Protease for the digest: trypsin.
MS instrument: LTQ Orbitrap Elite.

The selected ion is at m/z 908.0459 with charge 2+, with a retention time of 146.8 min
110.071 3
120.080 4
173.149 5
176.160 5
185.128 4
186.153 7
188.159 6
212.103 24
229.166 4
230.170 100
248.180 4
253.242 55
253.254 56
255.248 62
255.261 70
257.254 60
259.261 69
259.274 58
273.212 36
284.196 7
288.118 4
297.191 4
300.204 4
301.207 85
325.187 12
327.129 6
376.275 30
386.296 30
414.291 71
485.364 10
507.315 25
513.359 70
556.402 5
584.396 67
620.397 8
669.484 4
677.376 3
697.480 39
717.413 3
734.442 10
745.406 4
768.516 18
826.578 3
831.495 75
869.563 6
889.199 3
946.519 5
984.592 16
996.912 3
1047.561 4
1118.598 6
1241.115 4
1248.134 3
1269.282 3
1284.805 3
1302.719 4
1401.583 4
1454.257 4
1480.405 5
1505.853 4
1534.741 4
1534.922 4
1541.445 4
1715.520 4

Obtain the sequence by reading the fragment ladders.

The precursor has m/z 908.0459 and charge 2+, which gives a neutral mass of 1814.077 Da.

y ions in order from the C-terminus, measured from water plus a proton (19.018):
y1 376.275: +357.257 = K(+229.16)
y2 507.315: +131.040 = M
y3 620.397: +113.082 = L/I
y4 734.442: +114.045 = N
y5 831.495: +97.053 = P
y6 946.519: +115.024 = D
y7 1047.561: +101.042 = T
y8 1118.598: +71.037 = A
y10 1302.719: +184.121 = a gap, perhaps A + L/I
What remains between the final y ion and the whole peptide (MH+)? 512.37 = residues not identified by this step

b ions in order from the N-terminus, measured from a proton (1.007):
b1 301.207: +300.200 = A with the terminal +229.16
b2 414.291: +113.084 = L/I
b3 513.359: +99.068 = V
b4 584.396: +71.037 = A
b5 697.480: +113.084 = L/I
b6 768.516: +71.036 = A
b7 869.563: +101.047 = T
b8 984.592: +115.029 = D

Calculated mass 1814.074 Da; matched peptide (+229.16)-AIVALATDPNIMK(+229.16). The ladders do not distinguish L from I.

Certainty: 0.99
Identified fragments: 230.170 [tag ion], 301.207 [b1], 831.495 [y5], 414.291 [b2], 513.359 [b3], 584.396 [b4], 697.480 [b5], 273.212 [a1], 386.296 [a2], 376.275 [y1], 507.315 [y2], 212.103 [int(PN)], 768.516 [b6], 984.592 [b8], 325.187 [int(PNI)], 485.364 [a3], 734.442 [y4], 620.397 [y3], 284.196 [int(IVA)], 869.563 [b7], 327.129 [int(DPN)], 1118.598 [y8], 556.402 [a4], 946.519 [y6], 185.128 [int(AL)], 1047.561 [y7], 288.118 [int(ATD)], 1302.719 [y10], 669.484 [a5], 717.413 [y4-17]